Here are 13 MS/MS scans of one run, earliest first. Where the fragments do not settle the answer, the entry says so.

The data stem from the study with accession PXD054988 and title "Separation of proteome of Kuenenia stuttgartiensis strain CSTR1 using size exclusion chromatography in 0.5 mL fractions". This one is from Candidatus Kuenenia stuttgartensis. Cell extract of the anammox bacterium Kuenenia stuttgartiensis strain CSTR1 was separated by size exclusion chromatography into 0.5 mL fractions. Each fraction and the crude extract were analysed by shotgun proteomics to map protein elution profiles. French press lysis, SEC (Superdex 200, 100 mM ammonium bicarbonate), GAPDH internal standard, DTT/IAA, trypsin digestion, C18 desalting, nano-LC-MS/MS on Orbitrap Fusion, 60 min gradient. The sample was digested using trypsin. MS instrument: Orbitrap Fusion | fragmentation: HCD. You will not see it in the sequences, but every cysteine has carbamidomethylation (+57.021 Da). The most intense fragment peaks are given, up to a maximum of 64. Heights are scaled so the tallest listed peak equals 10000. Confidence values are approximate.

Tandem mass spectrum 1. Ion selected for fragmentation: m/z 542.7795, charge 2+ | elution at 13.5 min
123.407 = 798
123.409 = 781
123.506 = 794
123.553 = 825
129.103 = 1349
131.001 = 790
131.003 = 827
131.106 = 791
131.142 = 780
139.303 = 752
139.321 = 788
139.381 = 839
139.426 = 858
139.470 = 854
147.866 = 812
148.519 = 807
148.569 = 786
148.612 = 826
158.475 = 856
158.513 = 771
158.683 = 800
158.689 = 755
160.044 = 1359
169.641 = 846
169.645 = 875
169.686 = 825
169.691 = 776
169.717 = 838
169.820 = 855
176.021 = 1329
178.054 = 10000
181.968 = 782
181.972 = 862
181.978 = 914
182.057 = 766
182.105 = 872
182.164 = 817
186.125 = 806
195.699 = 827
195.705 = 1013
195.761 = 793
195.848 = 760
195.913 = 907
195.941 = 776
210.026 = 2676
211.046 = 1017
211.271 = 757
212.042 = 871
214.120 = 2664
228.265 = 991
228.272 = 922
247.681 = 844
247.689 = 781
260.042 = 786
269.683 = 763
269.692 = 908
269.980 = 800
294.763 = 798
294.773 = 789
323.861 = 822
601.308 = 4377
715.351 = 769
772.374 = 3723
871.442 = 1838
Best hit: unassigned

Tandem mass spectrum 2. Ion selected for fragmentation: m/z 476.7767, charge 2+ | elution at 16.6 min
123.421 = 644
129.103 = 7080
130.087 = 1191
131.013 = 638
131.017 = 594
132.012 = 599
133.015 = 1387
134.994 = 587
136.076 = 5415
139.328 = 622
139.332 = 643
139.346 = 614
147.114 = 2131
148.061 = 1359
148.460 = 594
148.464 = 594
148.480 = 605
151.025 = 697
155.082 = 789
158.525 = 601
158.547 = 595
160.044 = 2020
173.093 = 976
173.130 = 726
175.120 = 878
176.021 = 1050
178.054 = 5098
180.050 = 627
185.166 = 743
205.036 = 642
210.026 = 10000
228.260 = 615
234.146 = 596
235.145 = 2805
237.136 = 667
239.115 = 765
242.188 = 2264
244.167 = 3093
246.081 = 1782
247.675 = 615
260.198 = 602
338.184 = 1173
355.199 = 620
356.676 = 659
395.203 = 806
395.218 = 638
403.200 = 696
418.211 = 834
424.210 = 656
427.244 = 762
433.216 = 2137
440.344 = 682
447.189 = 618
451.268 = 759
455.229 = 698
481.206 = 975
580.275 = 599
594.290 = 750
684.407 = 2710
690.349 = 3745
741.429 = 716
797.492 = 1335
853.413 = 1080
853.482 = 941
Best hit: NYKTSVIK
Estimated confidence: tentative, 45%
Other candidates: nothing close
Ions assigned: {"y_1-H2O": 129.103, "y_1-NH3": 130.087, "Imm-Y": 136.076, "y_1": 147.114, "y_2-H2O": 242.188, "y_2": 260.198, "b_7-NH3(2+)": 395.218, "b_5": 594.290}

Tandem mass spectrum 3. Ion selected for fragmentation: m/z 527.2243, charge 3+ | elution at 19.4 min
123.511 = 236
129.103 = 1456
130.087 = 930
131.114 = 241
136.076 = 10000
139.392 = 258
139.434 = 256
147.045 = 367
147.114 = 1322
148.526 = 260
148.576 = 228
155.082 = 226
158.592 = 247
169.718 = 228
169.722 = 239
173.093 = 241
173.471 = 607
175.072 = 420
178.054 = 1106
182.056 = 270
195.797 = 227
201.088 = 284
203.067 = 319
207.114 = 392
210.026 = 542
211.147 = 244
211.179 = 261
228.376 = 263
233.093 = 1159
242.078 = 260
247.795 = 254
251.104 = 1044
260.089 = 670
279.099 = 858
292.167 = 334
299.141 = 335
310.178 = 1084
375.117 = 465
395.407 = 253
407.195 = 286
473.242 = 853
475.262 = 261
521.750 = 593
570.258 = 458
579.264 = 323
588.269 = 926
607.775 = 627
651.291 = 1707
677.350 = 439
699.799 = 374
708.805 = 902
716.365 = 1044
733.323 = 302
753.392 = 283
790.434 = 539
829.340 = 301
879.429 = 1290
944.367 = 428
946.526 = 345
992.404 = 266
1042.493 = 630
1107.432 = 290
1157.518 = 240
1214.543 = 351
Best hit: none found

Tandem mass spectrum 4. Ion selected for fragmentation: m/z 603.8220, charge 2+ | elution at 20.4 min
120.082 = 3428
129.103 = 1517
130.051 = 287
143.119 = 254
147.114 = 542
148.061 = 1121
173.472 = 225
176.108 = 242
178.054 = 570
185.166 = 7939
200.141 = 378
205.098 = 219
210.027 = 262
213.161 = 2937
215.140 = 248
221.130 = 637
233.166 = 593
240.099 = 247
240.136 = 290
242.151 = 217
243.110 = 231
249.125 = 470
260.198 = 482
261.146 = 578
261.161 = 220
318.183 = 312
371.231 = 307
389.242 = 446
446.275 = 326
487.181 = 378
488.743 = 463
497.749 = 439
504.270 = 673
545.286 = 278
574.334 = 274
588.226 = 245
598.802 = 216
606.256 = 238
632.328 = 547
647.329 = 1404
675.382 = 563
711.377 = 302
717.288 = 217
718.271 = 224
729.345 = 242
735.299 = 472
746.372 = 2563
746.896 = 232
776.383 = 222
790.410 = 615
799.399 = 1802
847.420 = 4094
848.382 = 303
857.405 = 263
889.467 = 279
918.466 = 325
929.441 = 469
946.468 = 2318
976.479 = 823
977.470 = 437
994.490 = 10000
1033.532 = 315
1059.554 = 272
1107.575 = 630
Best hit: IFGEISADNLK
Estimated confidence: fair, 65%
Other candidates: nothing close
Ions assigned: {"Imm-F": 120.082, "y_1-H2O": 129.103, "y_1": 147.114, "a_2": 233.166, "y_2": 260.198, "b_2": 261.161, "b_3": 318.183, "y_8": 889.467, "b_9-H2O": 929.441}

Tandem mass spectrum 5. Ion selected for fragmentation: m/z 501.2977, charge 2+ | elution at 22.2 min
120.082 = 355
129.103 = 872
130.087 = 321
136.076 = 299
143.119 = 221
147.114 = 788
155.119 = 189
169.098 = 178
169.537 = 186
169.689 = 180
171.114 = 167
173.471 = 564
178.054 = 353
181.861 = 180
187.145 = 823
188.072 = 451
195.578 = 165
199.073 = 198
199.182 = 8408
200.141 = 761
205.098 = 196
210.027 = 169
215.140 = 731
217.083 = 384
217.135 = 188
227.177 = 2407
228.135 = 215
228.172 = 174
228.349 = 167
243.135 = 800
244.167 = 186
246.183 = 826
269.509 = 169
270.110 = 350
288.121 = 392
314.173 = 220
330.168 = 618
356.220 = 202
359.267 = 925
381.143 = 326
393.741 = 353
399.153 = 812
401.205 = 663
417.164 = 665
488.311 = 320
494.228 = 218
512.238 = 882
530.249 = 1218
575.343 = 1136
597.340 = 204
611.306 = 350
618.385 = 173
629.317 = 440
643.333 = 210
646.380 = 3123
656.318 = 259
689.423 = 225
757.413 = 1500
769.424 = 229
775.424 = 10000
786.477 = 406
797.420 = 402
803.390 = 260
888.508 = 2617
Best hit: unidentified

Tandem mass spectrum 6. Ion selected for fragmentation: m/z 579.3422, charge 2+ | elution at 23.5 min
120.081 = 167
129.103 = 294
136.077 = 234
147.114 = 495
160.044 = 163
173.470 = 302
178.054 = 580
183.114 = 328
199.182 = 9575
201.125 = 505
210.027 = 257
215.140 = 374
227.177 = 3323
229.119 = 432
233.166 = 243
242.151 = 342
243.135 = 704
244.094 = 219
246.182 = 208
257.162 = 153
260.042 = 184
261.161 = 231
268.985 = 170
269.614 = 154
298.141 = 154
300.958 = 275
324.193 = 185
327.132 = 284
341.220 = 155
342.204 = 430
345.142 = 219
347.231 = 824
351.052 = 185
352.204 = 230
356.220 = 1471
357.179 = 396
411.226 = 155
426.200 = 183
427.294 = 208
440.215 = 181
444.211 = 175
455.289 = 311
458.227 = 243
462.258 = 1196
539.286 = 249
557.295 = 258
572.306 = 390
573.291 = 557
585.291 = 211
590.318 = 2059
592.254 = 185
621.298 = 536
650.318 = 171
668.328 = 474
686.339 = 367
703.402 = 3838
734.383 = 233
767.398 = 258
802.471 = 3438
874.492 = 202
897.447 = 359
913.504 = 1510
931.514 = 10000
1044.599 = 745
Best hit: LIEVIAKEDK
Estimated confidence: tentative, 45%
Other candidates: LIEIVAKEDK [speculative, 30%]
Ions assigned for the leading candidate: {"y_1-H2O": 129.103, "y_1": 147.114, "a_2": 199.182, "int(EV-CO)": 201.125, "int(IE-CO)": 215.140, "b_2": 227.177, "int(EV)": 229.119, "int(IE)": 243.135, "int(IEV-H2O)": 324.193, "int(IEV)": 342.204, "y_6(2+)": 352.204, "b_3": 356.220, "a_4": 427.294, "int(AKED)": 444.211, "b_4": 455.289, "y_5-H2O": 572.306, "y_5-NH3": 573.291, "y_5": 590.318, "y_6": 703.402, "y_7": 802.471, "y_8-H2O": 913.504, "y_8": 931.514, "y_9": 1044.599}

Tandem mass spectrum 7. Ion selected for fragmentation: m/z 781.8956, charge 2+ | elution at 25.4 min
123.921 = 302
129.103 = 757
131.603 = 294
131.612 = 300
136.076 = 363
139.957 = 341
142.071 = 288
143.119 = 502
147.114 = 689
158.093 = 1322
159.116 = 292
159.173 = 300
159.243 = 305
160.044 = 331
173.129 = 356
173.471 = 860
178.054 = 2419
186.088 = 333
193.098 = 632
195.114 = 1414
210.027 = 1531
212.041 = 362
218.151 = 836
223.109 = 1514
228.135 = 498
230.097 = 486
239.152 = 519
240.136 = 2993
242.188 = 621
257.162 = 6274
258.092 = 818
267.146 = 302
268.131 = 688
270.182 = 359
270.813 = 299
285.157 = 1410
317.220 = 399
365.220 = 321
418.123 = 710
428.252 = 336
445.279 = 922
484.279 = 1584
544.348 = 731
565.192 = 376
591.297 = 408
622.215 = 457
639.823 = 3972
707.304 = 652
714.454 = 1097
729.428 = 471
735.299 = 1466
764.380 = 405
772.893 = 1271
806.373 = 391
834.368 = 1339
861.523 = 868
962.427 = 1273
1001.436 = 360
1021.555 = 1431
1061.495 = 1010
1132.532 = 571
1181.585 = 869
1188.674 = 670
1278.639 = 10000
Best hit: no confident match

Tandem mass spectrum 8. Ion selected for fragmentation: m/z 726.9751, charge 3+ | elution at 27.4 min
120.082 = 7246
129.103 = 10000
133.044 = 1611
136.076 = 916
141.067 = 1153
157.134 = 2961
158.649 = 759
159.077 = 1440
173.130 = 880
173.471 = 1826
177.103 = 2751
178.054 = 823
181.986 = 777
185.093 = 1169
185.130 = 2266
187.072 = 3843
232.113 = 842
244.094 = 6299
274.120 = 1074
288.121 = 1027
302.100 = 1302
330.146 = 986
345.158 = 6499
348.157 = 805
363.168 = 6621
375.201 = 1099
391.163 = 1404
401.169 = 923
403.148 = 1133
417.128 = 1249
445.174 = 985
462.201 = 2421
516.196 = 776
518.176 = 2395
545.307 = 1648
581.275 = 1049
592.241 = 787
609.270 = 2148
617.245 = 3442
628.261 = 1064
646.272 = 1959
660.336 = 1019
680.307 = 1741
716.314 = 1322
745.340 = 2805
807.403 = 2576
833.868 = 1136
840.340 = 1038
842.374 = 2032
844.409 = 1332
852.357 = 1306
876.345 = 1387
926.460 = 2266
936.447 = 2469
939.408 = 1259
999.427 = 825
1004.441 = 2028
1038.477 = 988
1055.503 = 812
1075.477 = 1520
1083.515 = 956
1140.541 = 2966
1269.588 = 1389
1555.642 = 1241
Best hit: no peptide assigned

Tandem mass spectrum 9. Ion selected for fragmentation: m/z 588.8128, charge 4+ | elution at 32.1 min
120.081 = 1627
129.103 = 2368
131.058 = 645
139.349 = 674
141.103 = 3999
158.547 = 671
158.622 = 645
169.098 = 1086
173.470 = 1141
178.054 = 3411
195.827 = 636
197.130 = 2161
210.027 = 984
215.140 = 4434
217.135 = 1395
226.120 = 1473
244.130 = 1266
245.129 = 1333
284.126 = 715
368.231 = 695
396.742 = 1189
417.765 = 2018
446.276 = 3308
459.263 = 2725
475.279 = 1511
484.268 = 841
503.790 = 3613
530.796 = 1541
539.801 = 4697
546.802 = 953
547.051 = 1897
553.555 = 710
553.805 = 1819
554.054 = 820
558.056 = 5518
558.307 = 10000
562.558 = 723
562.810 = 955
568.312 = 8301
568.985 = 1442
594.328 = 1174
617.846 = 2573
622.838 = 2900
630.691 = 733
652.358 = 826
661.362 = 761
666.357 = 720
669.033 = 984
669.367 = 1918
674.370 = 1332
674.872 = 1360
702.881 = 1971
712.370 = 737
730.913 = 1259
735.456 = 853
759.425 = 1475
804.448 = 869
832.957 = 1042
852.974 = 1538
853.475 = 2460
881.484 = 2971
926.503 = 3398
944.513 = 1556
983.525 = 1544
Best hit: unknown

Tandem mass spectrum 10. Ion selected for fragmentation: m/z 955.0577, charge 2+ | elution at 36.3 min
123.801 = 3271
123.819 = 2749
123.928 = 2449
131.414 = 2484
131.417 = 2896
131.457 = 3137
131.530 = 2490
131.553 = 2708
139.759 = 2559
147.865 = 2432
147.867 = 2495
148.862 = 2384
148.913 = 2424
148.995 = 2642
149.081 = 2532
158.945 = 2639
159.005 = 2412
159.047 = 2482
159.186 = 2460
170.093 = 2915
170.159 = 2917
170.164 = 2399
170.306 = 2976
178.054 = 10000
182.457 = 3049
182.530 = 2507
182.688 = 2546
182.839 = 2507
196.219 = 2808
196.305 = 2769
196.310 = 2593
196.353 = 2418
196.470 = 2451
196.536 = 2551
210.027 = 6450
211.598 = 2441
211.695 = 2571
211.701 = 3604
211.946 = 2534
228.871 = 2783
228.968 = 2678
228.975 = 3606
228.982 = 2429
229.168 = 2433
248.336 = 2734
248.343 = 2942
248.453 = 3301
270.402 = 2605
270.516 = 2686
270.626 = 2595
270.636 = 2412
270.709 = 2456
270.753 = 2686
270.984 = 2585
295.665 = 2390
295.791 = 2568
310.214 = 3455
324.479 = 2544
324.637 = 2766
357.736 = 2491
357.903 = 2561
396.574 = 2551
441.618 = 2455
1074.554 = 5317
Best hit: LPVIVSLLPLTEQDMIK
Estimated confidence: speculative, 35%
Other candidates: nothing close
Ions assigned: {"b_3": 310.214, "y_9": 1074.554}

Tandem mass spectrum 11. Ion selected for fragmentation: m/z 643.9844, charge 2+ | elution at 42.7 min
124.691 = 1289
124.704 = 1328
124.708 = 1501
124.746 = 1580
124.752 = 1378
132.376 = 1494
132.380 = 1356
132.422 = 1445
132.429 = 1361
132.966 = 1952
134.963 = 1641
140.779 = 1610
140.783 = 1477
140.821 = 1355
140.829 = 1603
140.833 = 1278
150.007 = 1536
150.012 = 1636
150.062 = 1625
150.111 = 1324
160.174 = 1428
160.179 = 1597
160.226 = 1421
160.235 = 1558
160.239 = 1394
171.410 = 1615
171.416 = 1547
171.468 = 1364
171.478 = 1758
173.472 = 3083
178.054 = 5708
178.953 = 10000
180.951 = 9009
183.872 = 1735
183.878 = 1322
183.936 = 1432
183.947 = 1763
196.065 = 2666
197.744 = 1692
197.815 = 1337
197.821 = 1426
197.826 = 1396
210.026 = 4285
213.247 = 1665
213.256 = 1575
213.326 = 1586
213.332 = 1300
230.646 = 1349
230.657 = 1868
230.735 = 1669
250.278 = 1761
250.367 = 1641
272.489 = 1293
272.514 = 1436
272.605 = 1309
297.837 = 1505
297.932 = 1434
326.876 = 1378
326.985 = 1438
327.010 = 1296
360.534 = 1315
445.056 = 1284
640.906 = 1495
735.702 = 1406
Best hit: unknown

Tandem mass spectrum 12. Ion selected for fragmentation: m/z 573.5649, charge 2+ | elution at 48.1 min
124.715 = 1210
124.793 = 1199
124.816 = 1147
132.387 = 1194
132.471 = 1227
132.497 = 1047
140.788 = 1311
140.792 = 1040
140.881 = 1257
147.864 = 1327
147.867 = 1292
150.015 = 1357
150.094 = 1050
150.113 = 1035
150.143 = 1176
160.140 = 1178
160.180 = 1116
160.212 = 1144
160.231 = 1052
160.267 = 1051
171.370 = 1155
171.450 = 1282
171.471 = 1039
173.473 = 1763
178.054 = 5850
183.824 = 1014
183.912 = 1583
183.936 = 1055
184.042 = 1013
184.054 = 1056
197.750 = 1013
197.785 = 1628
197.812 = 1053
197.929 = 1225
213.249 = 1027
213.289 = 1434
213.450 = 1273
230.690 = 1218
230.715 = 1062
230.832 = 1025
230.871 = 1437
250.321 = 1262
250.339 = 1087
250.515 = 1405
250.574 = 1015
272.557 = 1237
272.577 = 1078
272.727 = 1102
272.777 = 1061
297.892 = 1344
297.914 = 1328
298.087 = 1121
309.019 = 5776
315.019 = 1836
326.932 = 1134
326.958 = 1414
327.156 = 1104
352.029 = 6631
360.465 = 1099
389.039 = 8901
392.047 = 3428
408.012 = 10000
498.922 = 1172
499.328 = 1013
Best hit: unknown

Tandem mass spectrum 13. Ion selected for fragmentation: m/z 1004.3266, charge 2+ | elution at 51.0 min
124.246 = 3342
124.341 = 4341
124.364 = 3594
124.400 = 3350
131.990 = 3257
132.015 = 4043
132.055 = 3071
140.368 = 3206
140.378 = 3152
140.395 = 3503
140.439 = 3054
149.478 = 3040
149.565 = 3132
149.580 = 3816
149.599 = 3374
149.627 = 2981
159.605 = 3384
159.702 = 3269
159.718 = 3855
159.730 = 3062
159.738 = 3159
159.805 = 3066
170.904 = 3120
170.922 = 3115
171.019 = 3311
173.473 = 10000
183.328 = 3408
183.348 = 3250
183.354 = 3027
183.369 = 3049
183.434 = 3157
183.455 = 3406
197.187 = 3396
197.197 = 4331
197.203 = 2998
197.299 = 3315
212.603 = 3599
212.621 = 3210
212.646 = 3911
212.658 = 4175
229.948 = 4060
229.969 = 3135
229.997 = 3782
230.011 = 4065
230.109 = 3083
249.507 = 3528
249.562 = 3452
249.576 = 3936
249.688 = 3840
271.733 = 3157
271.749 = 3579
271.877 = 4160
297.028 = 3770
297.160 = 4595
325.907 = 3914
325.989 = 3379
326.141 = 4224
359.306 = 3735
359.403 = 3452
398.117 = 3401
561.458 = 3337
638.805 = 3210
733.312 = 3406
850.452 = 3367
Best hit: no peptide assigned